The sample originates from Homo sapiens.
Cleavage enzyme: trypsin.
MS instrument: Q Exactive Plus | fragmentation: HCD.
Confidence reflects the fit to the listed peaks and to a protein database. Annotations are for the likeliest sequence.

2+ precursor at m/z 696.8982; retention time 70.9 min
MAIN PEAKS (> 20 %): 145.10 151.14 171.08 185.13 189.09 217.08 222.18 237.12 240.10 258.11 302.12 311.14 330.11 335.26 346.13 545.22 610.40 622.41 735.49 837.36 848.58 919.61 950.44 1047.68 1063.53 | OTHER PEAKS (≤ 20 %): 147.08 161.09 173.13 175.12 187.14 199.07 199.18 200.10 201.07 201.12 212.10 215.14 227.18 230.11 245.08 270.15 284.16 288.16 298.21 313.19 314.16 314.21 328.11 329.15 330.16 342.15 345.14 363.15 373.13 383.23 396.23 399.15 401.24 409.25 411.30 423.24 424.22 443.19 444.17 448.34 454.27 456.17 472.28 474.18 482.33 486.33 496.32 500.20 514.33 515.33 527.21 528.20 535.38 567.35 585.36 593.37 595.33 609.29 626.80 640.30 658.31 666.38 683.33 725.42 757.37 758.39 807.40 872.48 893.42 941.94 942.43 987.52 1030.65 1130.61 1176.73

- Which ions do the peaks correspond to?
  y1 +K[+4.0251] (151.14), y2 +A (222.18), y3 +L (335.26), y4 +I (448.34), y5 +S (535.38), y6 +S (622.41), y7 +L (735.49), y8 +L (848.58), y9 +A (919.61), y10 +Q (1047.68), y11 +E (1176.73), b2 +TD (217.08), b3 +E (346.13), b4 +Q (474.18), b5 +A (545.22), b6 +L (658.31), y10-17 (1030.65), y10-18^2+ (515.33), b2-18 (199.07), b3-18 (328.11), b4-18 (456.17), b5-18 (527.21), b5-17 (528.20), b6-18 (640.30), a2 (189.09), internal LS-28 (173.13), internal AL (185.13), internal LL-28 (199.18), internal QA (200.10), internal LS (201.12), internal LL (227.18), internal EQ-28 (230.11), internal EQ-18 (240.10), internal DE (245.08), internal EQ (258.11), internal LSS-18 (270.15), internal LSS (288.16), internal ALL (298.21), internal QAL (313.19), internal LLS (314.21), internal DEQ (373.13), internal LLSS (401.24), internal DEQA (444.17)

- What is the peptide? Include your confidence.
  TDEQALLSSILAK[+4.0251], 0.99

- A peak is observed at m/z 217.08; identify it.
  m/z 217.08 is identified as b2, representing the first 2 residues (TD), charge 1+.

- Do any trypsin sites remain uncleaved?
  No, none.

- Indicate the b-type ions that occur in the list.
  b2, b3, b4, b5 and b6.

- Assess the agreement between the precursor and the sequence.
  Theoretical m/z 696.8978; mass error +0.6 ppm.